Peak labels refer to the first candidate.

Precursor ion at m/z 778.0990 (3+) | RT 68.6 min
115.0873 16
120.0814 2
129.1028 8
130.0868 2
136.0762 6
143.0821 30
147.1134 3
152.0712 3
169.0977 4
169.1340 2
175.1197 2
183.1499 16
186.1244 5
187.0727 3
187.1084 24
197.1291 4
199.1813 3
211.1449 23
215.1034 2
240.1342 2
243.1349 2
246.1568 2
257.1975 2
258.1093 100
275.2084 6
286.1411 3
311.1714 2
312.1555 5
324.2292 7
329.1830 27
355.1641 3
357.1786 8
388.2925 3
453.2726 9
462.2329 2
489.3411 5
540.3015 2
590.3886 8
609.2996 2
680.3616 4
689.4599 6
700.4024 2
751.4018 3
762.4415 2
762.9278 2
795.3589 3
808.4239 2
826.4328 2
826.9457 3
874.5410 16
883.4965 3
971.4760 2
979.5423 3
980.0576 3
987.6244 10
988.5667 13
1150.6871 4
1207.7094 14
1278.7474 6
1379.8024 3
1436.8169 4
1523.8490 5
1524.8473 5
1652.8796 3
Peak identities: 115.0873 a2 | 129.1028 y1-H2O | 130.0868 y1-NH3 | 136.0762 Y immonium | 143.0821 b2 | 147.1134 y1 | 169.1340 VP-CO internal | 183.1499 PL-CO internal | 187.0727 AD internal | 187.1084 DV-CO internal | 197.1291 VP internal | 211.1449 PL internal | 215.1034 DV internal | 243.1349 IE internal | 257.1975 y2-H2O | 258.1093 b3 | 275.2084 y2 | 286.1411 ADV internal | 312.1555 DVP internal | 324.2292 PLI internal | 329.1830 a4 | 357.1786 b4 | 388.2925 y3 | 453.2726 PLIE internal | 462.2329 YLGQ internal | 489.3411 y4 | 540.3015 PLIES internal | 590.3886 y5 | 689.4599 y6 | 826.9457 y16++ | 874.5410 y8 | 883.4965 y17++ | 987.6244 y9 | 988.5667 y19++ | 1150.6871 y10 | 1207.7094 y11 | 1278.7474 y12 | 1379.8024 y13 | 1436.8169 y14 | 1523.8490 y15 | 1524.8473 y15 M+1 | 1652.8796 y16
Top hit: AADVPLIESGTAGYLGQVTTIKK, 0.99
Theoretical neutral mass: 2331.2686 Da
Precursor error: +2.8 ppm
Protein: SUMO-activating enzyme subunit 2 (UBA2, Q9UBT2)
Location: 131-153
Species: Homo sapiens
Measured neutral mass: 2331.275 Da

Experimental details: Sample origin: Homo sapiens. How were the ions fragmented? By HCD.